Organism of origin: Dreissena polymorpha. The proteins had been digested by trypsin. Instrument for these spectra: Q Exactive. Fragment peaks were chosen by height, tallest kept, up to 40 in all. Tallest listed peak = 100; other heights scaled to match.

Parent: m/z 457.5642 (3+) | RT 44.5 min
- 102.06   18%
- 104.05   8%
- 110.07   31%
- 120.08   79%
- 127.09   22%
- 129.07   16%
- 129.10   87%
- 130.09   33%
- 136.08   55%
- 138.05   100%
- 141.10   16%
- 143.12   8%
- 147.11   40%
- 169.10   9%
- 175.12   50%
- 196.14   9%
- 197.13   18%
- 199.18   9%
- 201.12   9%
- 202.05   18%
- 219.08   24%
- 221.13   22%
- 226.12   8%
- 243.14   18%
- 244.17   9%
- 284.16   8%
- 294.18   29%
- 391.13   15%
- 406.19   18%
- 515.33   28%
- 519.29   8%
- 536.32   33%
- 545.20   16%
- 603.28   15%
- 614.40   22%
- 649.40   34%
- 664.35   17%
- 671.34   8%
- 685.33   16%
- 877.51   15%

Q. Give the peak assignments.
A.
y1 +K: 147.11
y2 +F: 294.18
y4 +NK: 536.32
y5 +I: 649.40
y7 +DL: 877.51
b2 +AM(+15.99): 219.08
y1-H2O: 129.10
y1-NH3: 130.09
y4-NH3: 519.29
b3-CH4SO: 226.12
b6-CH4SO: 545.20
internal AGM(+15.99)D: 391.13
M immonium: 104.05
F immonium: 120.08

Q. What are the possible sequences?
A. AM(+15.99)AGM(+15.99)DLINKFK [0.99]

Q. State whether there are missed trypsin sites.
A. The chain stayed uncut after K10, which makes 1.

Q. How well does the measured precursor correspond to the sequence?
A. With a calculated m/z of 457.5651, the error comes to -1.9 ppm.

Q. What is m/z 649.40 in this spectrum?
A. Ion y5 is the peak at m/z 649.40: the last 5 residues (INKFK), charge 1+.

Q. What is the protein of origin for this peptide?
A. Vitellogenin domain-containing protein (DPMN_192633, A0A9D4BFA6), residues 853 to 864.